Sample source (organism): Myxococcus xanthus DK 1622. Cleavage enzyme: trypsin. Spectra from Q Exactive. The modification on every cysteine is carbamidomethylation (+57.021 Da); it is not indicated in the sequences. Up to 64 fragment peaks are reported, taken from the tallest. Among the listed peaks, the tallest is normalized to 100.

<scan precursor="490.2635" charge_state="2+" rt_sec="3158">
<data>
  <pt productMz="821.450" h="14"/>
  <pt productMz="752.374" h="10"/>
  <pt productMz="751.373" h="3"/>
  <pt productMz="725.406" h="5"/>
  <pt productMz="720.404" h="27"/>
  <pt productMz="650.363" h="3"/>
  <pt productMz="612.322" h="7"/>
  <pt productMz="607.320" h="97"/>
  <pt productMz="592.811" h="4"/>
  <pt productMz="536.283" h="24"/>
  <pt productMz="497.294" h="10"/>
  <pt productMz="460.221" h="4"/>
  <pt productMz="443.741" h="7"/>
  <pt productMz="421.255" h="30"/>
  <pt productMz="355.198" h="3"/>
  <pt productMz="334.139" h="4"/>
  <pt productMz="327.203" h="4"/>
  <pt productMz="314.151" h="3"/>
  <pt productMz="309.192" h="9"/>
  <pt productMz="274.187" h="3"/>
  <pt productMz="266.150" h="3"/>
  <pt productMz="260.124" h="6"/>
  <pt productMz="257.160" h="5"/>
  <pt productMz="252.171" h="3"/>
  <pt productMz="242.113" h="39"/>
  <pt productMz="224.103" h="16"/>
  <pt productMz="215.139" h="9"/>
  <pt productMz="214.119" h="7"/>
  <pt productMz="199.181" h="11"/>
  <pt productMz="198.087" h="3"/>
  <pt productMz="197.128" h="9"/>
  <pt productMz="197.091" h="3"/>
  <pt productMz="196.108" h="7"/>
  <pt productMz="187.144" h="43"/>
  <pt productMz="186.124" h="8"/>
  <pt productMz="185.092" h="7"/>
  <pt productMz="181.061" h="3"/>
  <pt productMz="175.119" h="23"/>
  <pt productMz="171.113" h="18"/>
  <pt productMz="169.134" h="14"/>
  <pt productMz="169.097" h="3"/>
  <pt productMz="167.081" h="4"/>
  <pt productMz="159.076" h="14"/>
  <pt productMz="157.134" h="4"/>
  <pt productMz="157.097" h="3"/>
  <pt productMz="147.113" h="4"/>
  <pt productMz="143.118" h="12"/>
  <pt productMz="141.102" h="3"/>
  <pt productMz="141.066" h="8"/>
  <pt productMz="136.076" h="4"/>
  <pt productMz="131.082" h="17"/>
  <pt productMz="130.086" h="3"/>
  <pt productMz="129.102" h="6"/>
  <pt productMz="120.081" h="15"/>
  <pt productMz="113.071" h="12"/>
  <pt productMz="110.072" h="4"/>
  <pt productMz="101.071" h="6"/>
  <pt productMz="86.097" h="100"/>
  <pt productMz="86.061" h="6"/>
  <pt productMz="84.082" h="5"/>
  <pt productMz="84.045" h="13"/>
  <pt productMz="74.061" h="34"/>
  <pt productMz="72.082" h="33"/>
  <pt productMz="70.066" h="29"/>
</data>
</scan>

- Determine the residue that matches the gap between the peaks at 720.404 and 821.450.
  Gap 101.046: threonine (T), residue mass 101.048.

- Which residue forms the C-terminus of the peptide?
  It is arginine (R).

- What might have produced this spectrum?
  GTTIADFVR
Confidence: 99%

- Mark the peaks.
  86.097	immonium L/I
607.320	y(5)
187.144	internal-TI-28
242.113	b(3)-18
74.061	immonium T
72.082	immonium V
421.255	y(3)
720.404	y(6)
536.283	y(4)
175.119	y(1)
131.082	a(2)
120.081	immonium F
821.450	y(7)
159.076	b(2)
215.139	internal-TI
197.128	internal-TI-18
141.066	b(2)-18
260.124	b(3)
257.160	y(2)-17
334.139	internal-ADF
274.187	y(2)
355.198	b(4)-18

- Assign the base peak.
  For m/z 86.097, the assignment is immonium L/I: the immonium ion of leucine or isoleucine.

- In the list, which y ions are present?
  y1, y2, y3, y4, y5, y6 and y7.

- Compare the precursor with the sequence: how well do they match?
  By calculation the m/z is 490.2640, which means an error of -1.0 ppm.